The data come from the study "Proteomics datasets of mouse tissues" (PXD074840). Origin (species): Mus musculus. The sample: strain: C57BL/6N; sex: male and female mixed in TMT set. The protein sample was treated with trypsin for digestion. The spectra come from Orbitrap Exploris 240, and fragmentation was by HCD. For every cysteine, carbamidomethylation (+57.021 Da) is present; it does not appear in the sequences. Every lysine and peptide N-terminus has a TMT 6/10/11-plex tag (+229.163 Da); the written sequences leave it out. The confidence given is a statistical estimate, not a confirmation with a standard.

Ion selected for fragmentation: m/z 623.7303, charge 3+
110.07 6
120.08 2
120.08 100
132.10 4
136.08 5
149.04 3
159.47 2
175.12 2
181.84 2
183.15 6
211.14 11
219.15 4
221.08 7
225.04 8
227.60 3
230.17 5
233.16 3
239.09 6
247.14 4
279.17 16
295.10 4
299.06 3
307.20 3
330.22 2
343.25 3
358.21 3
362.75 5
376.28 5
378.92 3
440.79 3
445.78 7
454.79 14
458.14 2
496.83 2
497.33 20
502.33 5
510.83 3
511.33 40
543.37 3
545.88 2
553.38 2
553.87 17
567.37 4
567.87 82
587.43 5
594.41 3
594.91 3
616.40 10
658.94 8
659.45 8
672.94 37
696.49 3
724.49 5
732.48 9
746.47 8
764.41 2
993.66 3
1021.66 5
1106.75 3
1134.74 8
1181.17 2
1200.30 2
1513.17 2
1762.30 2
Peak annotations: 132.10 [y1 +I], 279.17 [y2 +F], 587.43 [b1 +K], 724.49 [b2 +H], 362.75 [b2^2+], 454.79 [b4^2+ +PS], 1021.66 [b5 +L], 511.33 [b5^2+], 1134.74 [b6 +I], 567.87 [b6^2+], 616.40 [b7^2+ +P], 672.94 [b8^2+ +L], 746.47 [b9^2+ +F], 445.78 [b4-18^2+], 502.33 [b5-18^2+], 696.49 [a2], 993.66 [a5], 183.15 [internal IP-28], 211.14 [internal IP], 219.15 [internal FV-28], 247.14 [internal FV], 358.21 [internal PLF], 110.07 [imm H], 120.08 [imm F], 230.17 [intact tag]
Proposed peptide: KHPSLIPLFVFI
Confidence: 99%
Competing matches: none
Molecular formula: C88[13C]8H151N17[15N]2O18
Theoretical neutral mass: 1868.1694 Da
Precursor error: -0.2 ppm
Matched intensity: 70%
Bonds covered: 10 of 11
Protein: Cytochrome c oxidase subunit NDUFA4 (Ndufa4, Q62425)
Position in protein: 11-22
Residues whose order the peaks leave open: P3-S4